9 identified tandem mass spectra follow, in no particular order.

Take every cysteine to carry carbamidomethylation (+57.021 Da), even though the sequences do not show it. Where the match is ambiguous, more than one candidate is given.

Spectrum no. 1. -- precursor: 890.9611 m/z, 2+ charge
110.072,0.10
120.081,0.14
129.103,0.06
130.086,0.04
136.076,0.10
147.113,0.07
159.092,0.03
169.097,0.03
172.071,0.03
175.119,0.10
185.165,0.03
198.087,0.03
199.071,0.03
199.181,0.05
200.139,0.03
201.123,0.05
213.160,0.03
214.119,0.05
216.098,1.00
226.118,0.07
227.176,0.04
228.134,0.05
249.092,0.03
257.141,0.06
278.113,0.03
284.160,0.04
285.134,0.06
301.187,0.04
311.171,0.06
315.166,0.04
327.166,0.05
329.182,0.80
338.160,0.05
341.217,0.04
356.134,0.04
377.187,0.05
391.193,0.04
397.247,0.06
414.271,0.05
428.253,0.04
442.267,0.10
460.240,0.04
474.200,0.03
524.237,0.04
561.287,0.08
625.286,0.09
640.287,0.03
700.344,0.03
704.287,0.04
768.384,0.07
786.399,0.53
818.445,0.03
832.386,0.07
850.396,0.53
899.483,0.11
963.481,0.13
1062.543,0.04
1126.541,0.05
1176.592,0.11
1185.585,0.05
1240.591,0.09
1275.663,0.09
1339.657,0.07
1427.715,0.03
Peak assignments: 129.103: y1-H2O | 130.086: y1-NH3 | 136.076: imm. Y | 147.113: y1 | 185.165: int. IV-CO | 198.087: b2-H2O | 199.071: b2-NH3 | 199.181: int. LI-CO | 200.139: int. NL-CO | 213.160: int. IV | 214.119: int. VN | 216.098: b2 | 226.118: int. PQ | 227.176: int. LI | 228.134: int. NL | 249.092: int. TM[Oxidation] | 278.113: int. NY | 301.187: a3 | 311.171: b3-H2O | 327.166: int. PQT | 329.182: b3 | 341.217: int. NLI | 414.271: a4 | 442.267: b4 | 460.240: y4-CH4SO | 474.200: int. PQTM[Oxidation] | 524.237: y4 | 561.287: y5-CH4SO | 625.286: y5 | 704.287: int. PQTM[Oxidation]TE | 786.399: y7-CH4SO | 818.445: b7 | 832.386: y7-H2O | 850.396: y7 | 899.483: y8-CH4SO | 963.481: y8 | 1062.543: y9-CH4SO | 1126.541: y9 | 1176.592: y10-CH4SO | 1240.591: y10 | 1275.663: y11-CH4SO | 1339.657: y11
Best candidate: TNLIVNYLPQTM[Oxidation]TEK (99%)

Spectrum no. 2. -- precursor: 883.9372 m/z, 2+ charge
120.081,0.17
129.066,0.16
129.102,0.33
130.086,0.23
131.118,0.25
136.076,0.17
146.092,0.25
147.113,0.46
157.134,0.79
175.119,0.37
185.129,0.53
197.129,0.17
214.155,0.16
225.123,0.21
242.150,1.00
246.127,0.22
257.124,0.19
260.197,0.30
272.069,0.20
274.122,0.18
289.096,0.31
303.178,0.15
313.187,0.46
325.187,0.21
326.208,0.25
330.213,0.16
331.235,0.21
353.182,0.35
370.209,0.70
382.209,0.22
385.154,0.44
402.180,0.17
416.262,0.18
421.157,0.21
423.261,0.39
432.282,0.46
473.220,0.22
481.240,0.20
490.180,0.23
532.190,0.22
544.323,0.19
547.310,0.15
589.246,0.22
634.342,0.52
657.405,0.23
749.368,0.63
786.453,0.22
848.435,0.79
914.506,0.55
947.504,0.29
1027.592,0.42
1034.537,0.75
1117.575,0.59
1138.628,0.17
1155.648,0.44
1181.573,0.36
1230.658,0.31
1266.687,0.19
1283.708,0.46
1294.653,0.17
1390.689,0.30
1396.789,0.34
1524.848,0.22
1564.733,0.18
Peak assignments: 129.102: y1-H2O | 130.086: y1-NH3 | 147.113: y1 | 157.134: a2 | 185.129: b2 | 260.197: y2 | 313.187: b3 | 331.235: y3 | 402.180: int. LQC | 421.157: int. CLM[Oxidation] | 432.282: y4 | 473.220: b4 | 547.310: y5 | 634.342: y6 | 749.368: y7 | 848.435: y8 | 947.504: y9 | 1034.537: y10 | 1117.575: y11-CH4SO | 1181.573: y11 | 1230.658: y12-CH4SO | 1294.653: y12 | 1390.689: y13-CH4SO | 1564.733: y14-H2O
Best candidate: ALQCLM[Oxidation]SVVDSDTAIK (99%)

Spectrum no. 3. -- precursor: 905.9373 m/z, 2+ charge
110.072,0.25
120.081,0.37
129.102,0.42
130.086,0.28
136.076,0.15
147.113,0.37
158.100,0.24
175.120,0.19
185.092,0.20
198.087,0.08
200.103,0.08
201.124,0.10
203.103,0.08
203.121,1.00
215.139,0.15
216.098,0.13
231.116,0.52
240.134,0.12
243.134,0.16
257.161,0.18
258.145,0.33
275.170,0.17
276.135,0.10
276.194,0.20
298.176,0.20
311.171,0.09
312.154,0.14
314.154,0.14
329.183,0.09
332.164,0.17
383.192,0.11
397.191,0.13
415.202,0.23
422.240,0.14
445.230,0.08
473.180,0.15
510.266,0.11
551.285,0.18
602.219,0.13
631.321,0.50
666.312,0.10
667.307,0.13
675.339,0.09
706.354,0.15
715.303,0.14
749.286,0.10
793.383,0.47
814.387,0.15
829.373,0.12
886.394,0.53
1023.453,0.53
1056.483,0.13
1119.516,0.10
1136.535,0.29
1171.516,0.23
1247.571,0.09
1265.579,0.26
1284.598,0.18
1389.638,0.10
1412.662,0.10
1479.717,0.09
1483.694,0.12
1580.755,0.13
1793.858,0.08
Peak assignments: 110.072: imm. H | 120.081: imm. F | 129.102: y1-H2O | 130.086: y1-NH3 | 136.076: imm. Y | 147.113: y1 | 185.092: int. TT-H2O | 201.124: int. VT | 203.103: int. TT | 203.121: a2 | 215.139: int. TL | 231.116: b2 | 243.134: int. LE | 257.161: y2-H2O | 258.145: y2-NH3 | 275.170: y2 | 276.135: int. FQ | 314.154: b3-H2O | 332.164: b3 | 415.202: b4-H2O | 422.240: y3 | 445.230: int. TTLE | 473.180: int. HGYD | 551.285: y4 | 666.312: y5 | 675.339: b6 | 829.373: y6 | 886.394: y7 | 1023.453: y8 | 1119.516: y9-NH3 | 1136.535: y9 | 1247.571: y10-H2O | 1265.579: y10 | 1389.638: b12 | 1479.717: y12 | 1580.755: y13
Best candidate: MVTTLELHGYDEFQK (99%)

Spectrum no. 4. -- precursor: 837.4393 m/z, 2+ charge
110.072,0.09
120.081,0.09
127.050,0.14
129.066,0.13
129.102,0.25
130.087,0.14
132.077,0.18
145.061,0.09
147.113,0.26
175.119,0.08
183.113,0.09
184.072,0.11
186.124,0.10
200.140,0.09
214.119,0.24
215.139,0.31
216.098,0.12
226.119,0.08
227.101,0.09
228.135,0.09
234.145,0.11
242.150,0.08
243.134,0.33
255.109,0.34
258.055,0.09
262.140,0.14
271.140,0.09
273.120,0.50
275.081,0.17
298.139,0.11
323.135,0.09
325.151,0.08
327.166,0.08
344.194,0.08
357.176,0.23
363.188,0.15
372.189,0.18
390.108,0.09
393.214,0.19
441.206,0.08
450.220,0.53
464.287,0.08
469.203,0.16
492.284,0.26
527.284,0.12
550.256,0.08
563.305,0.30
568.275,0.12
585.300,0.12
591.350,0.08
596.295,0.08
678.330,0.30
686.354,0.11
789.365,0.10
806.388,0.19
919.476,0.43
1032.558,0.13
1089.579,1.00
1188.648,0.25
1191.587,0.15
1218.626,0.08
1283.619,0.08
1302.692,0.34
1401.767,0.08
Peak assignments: 127.050: b2-H2O | 129.102: y1-H2O | 130.087: y1-NH3 | 145.061: b2 | 147.113: y1 | 186.124: int. VN-CO | 200.140: int. QV-CO | 214.119: int. VN | 216.098: int. SQ | 228.135: int. QV | 242.150: int. LQ | 255.109: b3-H2O | 262.140: y2 | 271.140: int. NVG | 273.120: b3 | 344.194: a4 | 357.176: int. LQD | 363.188: y3 | 372.189: b4 | 450.220: y4 | 469.203: b5-NH3 | 563.305: y5 | 568.275: b6-NH3 | 585.300: b6 | 678.330: y6 | 789.365: y7-NH3 | 806.388: y7 | 919.476: y8 | 1032.558: y9 | 1089.579: y10 | 1188.648: y11 | 1302.692: y12 | 1401.767: y13
Best candidate: GSQVNVGLLQDISTDK (99%)

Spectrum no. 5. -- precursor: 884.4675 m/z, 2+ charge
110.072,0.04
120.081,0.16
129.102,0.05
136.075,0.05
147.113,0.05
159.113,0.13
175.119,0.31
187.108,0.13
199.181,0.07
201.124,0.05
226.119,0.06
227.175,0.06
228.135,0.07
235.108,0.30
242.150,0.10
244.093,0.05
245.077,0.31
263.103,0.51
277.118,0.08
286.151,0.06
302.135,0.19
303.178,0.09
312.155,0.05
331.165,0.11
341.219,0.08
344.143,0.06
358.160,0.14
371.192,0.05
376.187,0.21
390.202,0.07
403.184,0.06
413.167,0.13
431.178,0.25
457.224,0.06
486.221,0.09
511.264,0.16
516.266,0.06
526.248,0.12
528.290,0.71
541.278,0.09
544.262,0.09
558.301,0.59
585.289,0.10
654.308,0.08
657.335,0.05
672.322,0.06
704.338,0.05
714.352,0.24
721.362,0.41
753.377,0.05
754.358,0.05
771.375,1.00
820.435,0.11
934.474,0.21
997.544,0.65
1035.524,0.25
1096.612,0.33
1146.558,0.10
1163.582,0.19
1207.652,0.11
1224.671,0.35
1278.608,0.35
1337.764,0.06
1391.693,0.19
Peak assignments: 159.113: a2 | 175.119: y1 | 187.108: b2 | 199.181: int. LL-CO | 226.119: int. PQ | 227.175: int. LL | 228.135: int. QV | 242.150: int. IQ | 244.093: int. GGE | 245.077: int. DE | 286.151: y2-NH3 | 302.135: b3 | 303.178: y2 | 341.219: int. IQV | 344.143: int. VDE | 358.160: int. DEI | 371.192: int. EIQ | 403.184: a4 | 413.167: b4-H2O | 431.178: b4 | 486.221: int. DEIQ | 511.264: y4-NH3 | 516.266: a5 | 526.248: b5-H2O | 528.290: y4 | 544.262: b5 | 654.308: b6-H2O | 657.335: y5 | 672.322: b6 | 714.352: y6 | 753.377: b7-H2O | 754.358: b7-NH3 | 1096.612: y10 | 1207.652: y11-NH3 | 1224.671: y11 | 1337.764: y12
Best candidate: SVDEIQVLLGGEPQQR (99%)

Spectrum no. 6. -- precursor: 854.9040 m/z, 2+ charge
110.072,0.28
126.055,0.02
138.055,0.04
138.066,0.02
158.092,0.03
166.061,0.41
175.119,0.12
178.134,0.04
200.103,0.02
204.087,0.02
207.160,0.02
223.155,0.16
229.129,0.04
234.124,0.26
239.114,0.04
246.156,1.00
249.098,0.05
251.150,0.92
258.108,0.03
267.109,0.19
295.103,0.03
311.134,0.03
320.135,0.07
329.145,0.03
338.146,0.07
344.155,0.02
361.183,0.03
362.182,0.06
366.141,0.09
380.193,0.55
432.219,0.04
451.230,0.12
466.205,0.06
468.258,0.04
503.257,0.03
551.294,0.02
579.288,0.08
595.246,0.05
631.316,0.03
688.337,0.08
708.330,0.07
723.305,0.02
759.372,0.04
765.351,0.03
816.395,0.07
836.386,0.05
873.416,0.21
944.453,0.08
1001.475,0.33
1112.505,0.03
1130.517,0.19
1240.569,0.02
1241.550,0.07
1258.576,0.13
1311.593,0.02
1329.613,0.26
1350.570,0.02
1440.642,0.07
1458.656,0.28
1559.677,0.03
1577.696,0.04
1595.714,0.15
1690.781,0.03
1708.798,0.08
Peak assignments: 110.072: imm. H | 158.092: y1-NH3 | 175.119: y1 | 200.103: int. AQ | 223.155: a2 | 229.129: y2-NH3 | 239.114: int. HE-CO | 246.156: y2 | 249.098: int. HE-H2O | 251.150: b2 | 258.108: int. QE | 267.109: int. HE | 311.134: int. EAQ-H2O | 320.135: int. HEA-H2O | 329.145: int. EAQ | 338.146: int. HEA | 344.155: y3-NH3 | 361.183: y3 | 362.182: b3-H2O | 380.193: b3 | 432.219: y4 | 451.230: b4 | 466.205: int. HEAQ | 503.257: y5 | 551.294: a5 | 579.288: b5 | 631.316: y7 | 688.337: y8 | 708.330: b6 | 759.372: y9 | 765.351: b7 | 816.395: y10 | 836.386: b8 | 873.416: y11 | 944.453: y12 | 1001.475: y13 | 1112.505: y14-H2O | 1130.517: y14 | 1240.569: y15-H2O | 1241.550: y15-NH3 | 1258.576: y15 | 1311.593: y16-H2O | 1329.613: y16 | 1440.642: y17-H2O | 1458.656: y17 | 1577.696: y18-H2O | 1595.714: y18 | 1708.798: precursor
Best candidate: IHEAQEGAGGAGGAAADAR (99%)

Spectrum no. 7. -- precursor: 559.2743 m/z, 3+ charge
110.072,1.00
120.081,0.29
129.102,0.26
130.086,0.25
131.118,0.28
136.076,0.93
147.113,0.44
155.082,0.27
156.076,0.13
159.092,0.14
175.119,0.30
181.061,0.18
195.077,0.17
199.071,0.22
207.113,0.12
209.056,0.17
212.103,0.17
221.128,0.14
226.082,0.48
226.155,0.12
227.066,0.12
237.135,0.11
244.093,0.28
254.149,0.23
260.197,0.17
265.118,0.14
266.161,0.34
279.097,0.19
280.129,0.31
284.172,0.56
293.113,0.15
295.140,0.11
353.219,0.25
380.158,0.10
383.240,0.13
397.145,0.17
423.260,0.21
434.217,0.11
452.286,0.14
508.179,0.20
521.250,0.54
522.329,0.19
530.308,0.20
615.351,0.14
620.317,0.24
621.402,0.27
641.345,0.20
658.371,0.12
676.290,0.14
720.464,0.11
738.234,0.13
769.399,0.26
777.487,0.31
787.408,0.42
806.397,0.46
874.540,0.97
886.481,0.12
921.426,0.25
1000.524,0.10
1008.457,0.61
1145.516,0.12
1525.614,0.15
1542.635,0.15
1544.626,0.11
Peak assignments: 110.072: imm. H | 120.081: imm. F | 129.102: y1-H2O | 130.086: y1-NH3 | 136.076: imm. Y | 147.113: y1 | 195.077: b2-NH3 | 212.103: b2 | 266.161: y2-H2O | 284.172: y2 | 295.140: b3-H2O | 383.240: y3 | 530.308: y4 | 641.345: y5-NH3 | 658.371: y5 | 676.290: b6 | 769.399: y6-H2O | 787.408: y6 | 886.481: y7 | 1000.524: y8
Best candidate: NPTAYENVEQFVHK (99%)

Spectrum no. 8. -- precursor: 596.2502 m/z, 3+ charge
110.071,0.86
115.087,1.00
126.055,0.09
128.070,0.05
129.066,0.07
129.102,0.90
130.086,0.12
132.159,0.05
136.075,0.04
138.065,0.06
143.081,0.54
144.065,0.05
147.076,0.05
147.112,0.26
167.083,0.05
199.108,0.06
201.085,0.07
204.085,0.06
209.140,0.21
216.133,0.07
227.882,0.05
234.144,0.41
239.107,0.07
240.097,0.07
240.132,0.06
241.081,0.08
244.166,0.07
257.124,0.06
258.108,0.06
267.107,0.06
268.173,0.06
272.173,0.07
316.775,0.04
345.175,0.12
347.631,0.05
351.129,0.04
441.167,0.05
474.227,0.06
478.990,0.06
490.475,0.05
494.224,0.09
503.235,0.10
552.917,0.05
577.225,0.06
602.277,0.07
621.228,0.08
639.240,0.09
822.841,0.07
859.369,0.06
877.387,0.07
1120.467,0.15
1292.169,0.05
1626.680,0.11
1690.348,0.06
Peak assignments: 110.071: imm. H | 115.087: a2 | 129.102: y1-H2O | 130.086: y1-NH3 | 143.081: b2 | 147.112: y1 | 201.085: int. AE | 216.133: y2-H2O | 234.144: y2 | 240.097: int. EQ-H2O | 257.124: int. QQ | 258.108: int. EQ | 267.107: int. EH | 345.175: y3-H2O | 602.277: y5-NH3 | 859.369: y7-H2O | 877.387: y7 | 1120.467: y9
Best candidate: AAEEEHNEEEQQESK (90%)

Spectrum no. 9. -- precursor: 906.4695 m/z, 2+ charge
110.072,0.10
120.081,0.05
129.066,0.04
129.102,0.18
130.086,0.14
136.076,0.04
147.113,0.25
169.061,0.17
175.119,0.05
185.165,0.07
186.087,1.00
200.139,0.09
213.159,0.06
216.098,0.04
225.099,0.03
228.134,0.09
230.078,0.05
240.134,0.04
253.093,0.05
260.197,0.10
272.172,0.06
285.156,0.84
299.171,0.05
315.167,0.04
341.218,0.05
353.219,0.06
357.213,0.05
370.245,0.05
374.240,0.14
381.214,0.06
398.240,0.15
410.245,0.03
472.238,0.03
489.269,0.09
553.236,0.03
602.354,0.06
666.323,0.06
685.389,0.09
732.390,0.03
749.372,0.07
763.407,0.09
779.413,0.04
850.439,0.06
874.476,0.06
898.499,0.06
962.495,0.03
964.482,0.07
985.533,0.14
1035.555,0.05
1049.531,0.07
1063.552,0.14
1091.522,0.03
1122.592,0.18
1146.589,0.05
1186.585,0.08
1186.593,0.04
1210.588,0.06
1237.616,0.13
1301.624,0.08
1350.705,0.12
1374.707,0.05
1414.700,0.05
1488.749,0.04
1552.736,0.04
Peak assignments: 110.072: imm. H | 129.102: y1-H2O | 130.086: y1-NH3 | 147.113: y1 | 169.061: b2-NH3 | 185.165: int. VI-CO | 186.087: b2 | 200.139: int. QV-CO | 213.159: int. VI | 225.099: int. HS | 228.134: int. QV | 230.078: int. DN | 253.093: int. DH | 260.197: y2 | 285.156: b3 | 341.218: int. QVI | 357.213: y3-NH3 | 370.245: a4 | 374.240: y3 | 381.214: b4-NH3 | 398.240: b4 | 472.238: y4-NH3 | 489.269: y4 | 602.354: y5 | 685.389: y6-CH4SO | 763.407: b7 | 850.439: b8 | 874.476: precursor-CH4SO^2 | 898.499: y8-CH4SO | 962.495: y8 | 964.482: b9 | 985.533: y9-CH4SO | 1035.555: a10 | 1049.531: y9 | 1063.552: b10 | 1122.592: y10-CH4SO | 1146.589: b11-CH4SO | 1186.585: y10 | 1210.588: b11 | 1237.616: y11-CH4SO | 1301.624: y11 | 1350.705: y12-CH4SO | 1374.707: b13-CH4SO | 1414.700: y12 | 1488.749: b14-CH4SO | 1552.736: b14
Best candidate: GQVILDHSNVM[Oxidation]LDNIK (99%)

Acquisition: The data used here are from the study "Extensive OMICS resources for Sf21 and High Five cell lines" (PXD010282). Organisms in this study: Spodoptera frugiperda and Trichoplusia ni. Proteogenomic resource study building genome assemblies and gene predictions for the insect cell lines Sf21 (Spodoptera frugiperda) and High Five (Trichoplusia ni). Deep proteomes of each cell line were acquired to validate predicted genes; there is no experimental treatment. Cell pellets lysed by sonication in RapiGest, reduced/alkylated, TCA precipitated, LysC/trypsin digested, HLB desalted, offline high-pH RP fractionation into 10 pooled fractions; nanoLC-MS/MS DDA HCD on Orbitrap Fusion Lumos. Peptides were produced with trypsin as the protease. Processing: isotope clusters collapsed and converted to charge 1; other peaks left as measured.